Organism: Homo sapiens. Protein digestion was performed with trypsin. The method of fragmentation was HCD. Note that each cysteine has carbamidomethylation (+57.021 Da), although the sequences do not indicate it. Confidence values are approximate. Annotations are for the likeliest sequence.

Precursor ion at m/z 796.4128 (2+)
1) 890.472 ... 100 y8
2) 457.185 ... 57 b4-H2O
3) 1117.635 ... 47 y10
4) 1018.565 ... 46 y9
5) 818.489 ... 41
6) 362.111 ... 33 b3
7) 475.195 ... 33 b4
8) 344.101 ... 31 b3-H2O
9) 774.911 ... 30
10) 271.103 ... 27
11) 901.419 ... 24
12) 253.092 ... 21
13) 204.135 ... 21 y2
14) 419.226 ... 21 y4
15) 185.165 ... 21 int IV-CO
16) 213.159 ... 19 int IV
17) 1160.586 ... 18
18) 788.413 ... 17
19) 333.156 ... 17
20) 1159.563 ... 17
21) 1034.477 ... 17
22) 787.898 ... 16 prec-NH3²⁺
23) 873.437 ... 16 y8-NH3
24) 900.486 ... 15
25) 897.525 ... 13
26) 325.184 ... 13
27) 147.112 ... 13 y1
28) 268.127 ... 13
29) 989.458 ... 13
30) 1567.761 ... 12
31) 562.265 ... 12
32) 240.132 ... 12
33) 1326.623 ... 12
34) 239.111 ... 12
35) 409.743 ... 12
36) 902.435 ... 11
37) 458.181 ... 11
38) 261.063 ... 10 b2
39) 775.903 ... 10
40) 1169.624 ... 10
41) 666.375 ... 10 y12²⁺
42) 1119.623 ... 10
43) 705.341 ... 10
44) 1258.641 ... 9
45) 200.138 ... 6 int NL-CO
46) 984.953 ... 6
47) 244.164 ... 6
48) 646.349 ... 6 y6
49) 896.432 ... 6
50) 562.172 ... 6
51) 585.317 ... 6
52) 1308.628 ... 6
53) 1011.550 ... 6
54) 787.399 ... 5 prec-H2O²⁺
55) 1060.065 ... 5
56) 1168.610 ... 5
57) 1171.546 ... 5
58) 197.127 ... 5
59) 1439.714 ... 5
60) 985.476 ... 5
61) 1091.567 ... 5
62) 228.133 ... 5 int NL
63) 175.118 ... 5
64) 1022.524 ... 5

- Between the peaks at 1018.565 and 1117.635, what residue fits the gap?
  The gap is 99.070, which matches valine (V), residue mass 99.068.

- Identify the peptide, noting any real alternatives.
  #1 [+43.0058]-GCTIVKPFNLSQGK [0.99]

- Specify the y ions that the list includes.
  y1, y2, y4, y6, y8, y9, y10 and y12.

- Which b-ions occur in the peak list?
  b2, b3 and b4.